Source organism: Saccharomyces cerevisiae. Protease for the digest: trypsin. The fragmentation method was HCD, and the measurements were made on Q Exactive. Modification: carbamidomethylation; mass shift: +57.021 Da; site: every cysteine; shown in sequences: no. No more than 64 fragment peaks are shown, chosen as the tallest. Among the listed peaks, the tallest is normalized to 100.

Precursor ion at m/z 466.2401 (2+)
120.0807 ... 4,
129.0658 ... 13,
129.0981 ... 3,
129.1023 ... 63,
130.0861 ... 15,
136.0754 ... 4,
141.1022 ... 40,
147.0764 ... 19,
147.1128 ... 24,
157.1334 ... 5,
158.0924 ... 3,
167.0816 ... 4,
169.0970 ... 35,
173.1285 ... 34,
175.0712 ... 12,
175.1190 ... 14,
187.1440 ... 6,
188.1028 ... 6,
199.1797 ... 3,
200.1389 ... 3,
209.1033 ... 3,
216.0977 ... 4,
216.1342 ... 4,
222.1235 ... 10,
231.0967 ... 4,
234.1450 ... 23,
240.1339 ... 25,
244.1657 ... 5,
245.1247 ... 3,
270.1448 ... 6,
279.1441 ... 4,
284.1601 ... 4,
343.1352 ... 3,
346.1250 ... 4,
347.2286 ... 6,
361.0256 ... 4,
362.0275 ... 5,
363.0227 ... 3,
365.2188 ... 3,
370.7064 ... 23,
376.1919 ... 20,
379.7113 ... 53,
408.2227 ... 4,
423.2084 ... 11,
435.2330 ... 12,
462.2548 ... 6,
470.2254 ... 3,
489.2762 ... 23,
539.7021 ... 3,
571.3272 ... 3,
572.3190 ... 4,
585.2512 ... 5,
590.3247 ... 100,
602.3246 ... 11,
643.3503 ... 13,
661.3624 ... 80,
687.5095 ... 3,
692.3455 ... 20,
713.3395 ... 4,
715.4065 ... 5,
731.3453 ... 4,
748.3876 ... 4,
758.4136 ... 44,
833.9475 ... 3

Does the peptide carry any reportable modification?
Yes, the peptide carries cyclisation to pyroglutamate on the N-terminus.

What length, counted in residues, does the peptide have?
It has 8 residues.

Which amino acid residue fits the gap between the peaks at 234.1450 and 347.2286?
For a gap of 113.0836, the match is leucine or isoleucine (L/I), with residue mass 113.0841.

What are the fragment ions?
y(1)+ +K = 147.1128, y(2)+ +S = 234.1450, y(3)+ +L = 347.2286, y(4)+ +D = 462.2548, y(6)+ +TE = 692.3455, b(2)+ +(-17.03)-QK = 240.1339, b(4)+ +TE = 470.2254, b(5)+ +D = 585.2512, y(1)-H2O+ = 129.1023, y(1)-NH3+ = 130.0861, y(2)-H2O+ = 216.1342, b(2)-H2O+ = 222.1235

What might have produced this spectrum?
(-17.03)-QKTEDLSK (confident)

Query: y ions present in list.
y1, y2, y3, y4 and y6.

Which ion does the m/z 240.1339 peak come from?
That's b(2)+ at m/z 240.1339, in other words the first 2 residues (QK), charge 1+.